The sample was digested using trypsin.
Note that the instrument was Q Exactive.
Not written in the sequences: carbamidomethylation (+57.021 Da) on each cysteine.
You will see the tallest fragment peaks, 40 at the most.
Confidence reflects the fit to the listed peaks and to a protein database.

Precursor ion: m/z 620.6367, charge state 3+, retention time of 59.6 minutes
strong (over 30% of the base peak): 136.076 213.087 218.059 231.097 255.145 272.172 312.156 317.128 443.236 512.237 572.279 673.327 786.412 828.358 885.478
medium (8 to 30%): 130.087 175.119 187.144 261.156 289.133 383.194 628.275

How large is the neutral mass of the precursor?
1858.888 Da, which is the difference m/z − 1.00728 multiplied by 3.

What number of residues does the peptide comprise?
Residues: 17.

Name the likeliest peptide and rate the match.
- CGVPDVAEFVLTEGNPR (confidence 0.99)

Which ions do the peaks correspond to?
- 231.097: internal-TE
- 673.327: y6
- 443.236: y4
- 786.412: y7
- 255.145: y2-NH3
- 317.128: b3
- 572.279: y5
- 213.087: internal-PD
- 512.237: internal-PDVAE
- 218.059: b2
- 828.358: b8
- 272.172: y2
- 885.478: y8
- 312.156: internal-VPD
- 628.275: b6
- 383.194: internal-PDVA
- 175.119: y1
- 289.133: a3

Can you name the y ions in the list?
y1, y2, y4, y5, y6, y7 and y8.

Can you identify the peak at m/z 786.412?
m/z 786.412, ion y7, the last 7 residues (LTEGNPR), charge 1+.